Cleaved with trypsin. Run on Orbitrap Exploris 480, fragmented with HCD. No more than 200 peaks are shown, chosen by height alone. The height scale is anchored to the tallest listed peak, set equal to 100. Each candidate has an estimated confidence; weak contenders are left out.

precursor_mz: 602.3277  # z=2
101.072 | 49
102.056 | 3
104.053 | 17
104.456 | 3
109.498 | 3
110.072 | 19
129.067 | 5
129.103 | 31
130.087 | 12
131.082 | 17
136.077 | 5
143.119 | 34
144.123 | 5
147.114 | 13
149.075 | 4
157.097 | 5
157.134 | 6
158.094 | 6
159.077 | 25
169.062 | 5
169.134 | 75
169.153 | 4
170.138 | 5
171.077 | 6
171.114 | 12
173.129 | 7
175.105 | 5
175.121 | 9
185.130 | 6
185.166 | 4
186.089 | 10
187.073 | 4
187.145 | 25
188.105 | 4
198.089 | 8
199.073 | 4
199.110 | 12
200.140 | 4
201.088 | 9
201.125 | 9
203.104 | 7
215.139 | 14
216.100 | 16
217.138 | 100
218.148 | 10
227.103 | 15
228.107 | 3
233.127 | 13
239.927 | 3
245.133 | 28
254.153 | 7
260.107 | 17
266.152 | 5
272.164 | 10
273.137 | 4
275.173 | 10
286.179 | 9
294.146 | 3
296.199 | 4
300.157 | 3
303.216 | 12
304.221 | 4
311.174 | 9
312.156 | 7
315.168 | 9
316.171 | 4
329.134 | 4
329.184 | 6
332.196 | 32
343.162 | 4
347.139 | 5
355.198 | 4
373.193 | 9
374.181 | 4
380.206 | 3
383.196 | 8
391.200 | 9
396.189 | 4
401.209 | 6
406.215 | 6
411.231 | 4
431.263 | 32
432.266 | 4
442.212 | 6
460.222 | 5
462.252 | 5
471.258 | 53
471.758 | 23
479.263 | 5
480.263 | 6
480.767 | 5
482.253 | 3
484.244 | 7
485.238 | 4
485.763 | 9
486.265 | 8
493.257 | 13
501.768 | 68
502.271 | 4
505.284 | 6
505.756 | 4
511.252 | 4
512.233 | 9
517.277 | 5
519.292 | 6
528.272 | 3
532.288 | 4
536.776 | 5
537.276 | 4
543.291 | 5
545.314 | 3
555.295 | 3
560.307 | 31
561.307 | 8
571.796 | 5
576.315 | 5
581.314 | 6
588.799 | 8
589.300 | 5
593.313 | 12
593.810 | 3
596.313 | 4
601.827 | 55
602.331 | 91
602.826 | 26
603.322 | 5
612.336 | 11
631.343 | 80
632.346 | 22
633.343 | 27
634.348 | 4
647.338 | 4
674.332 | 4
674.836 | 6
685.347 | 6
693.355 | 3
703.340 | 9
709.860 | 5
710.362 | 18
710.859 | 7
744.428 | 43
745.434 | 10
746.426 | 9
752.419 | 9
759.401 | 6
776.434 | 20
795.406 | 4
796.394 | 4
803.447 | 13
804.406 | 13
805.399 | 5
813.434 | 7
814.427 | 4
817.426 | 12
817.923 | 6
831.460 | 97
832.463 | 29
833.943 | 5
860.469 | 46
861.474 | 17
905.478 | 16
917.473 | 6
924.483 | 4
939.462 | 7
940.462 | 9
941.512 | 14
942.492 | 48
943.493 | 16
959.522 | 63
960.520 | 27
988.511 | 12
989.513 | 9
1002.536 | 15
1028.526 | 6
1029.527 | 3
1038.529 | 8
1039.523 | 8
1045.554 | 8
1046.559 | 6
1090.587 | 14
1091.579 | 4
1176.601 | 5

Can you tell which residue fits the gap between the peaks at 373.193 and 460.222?
The distance between the peaks is 87.029, which fits the residue mass of serine (S), 87.032.

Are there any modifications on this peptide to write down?
No, none.

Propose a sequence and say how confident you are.
LMQSLAEVNAK - 0.99

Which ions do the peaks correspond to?
101.072 -> Q immonium, 102.056 -> E immonium, 104.053 -> M immonium, 129.103 -> y1-H2O, 130.087 -> y1-NH3, 147.114 -> y1, 157.134 -> int(LA-CO), 158.094 -> int(NA-CO), 185.130 -> int(LA), 186.089 -> int(NA), 188.105 -> int(QS-CO), 198.089 -> int(QS-H2O), 200.140 -> y2-H2O, 201.088 -> int(AE), 201.125 -> y2-NH3, 216.100 -> int(QS), 217.138 -> a2, 218.148 -> y2, 245.133 -> b2, 254.153 -> int(SLA-H2O), 260.107 -> int(MQ), 272.164 -> int(SLA), 300.157 -> int(AEV), 311.174 -> int(QSL-H2O), 315.168 -> y3-NH3, 316.171 -> y3-NH3 isotope, 329.184 -> int(QSL), 332.196 -> y3, 343.162 -> int(EVN), 347.139 -> int(MQS), 373.193 -> b3, 431.263 -> y4, 432.266 -> y4 isotope, 442.212 -> b4-H2O, 460.222 -> b4, 471.258 -> y9-H2O++, 471.758 -> y9-H2O++ isotope, 480.263 -> y9++, 480.767 -> y9++ isotope, 536.776 -> y10-H2O++, 537.276 -> y10-H2O++ isotope, 555.295 -> b5-H2O, 560.307 -> y5, 561.307 -> y5 isotope, 602.331 -> prec++, 631.343 -> y6, 632.346 -> y6 isotope, 744.428 -> y7, 745.434 -> y7 isotope, 814.427 -> y8-NH3, 831.460 -> y8, 832.463 -> y8 isotope, 941.512 -> y9-H2O, 942.492 -> y9-NH3, 943.493 -> y9-NH3 isotope, 959.522 -> y9, 960.520 -> y9 isotope, 1039.523 -> b10-H2O
Probable co-eluting peptide: TLALTGEGVEGR (2+), giving 175.121 -> y1, 215.139 -> b2, 286.179 -> b3, 517.277 -> y5, 703.340 -> y7, 917.473 -> y9, 988.511 -> y10, 1028.526 -> b11